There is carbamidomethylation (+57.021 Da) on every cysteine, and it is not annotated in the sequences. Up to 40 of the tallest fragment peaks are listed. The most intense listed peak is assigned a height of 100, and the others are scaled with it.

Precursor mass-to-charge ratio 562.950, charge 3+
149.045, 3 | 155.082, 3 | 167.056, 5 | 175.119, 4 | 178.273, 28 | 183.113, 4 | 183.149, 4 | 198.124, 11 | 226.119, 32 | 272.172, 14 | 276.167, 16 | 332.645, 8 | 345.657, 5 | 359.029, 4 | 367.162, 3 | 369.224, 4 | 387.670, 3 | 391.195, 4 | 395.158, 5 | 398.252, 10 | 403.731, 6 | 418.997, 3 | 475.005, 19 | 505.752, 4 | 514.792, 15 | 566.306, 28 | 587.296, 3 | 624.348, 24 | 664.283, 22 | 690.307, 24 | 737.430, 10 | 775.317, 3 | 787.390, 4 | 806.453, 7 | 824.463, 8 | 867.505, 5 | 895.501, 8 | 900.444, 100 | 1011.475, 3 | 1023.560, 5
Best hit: RAAVPELSAQPAGS(ph)PR
Estimated probability: 99%
Could also be: none close
Elemental formula: C68H116N23O25P
Calculated mass: 1685.8250 Da
Bond coverage: 8 of 15
Stretches of unproven order: R1-V4, P5-E6, P11-S14
Assigned peaks:
* 226.119 = internal PAG
* 566.306 = y6-H3PO4
* 624.348 = b6
* 664.283 = y6
* 272.172 = y2
* 398.252 = b4
* 737.430 = b7
* 824.463 = b8
* 332.645 = y6^2+
* 895.501 = b9
* 806.453 = b8-H2O
* 403.731 = b8-H2O^2+
* 1023.560 = b10
* 867.505 = a9
* 175.119 = y1
* 369.224 = b7^2+
* 387.670 = y7-H2O^2+
* 775.317 = y7-NH3

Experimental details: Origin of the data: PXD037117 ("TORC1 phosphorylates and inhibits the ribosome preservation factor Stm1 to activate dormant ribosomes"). Species listed for the study: Saccharomyces cerevisiae and Homo sapiens. Recorded for this sample: extract: phosphopeptides (Fe(III)-IMAC enrichment). The measurements were made on Orbitrap Fusion Lumos.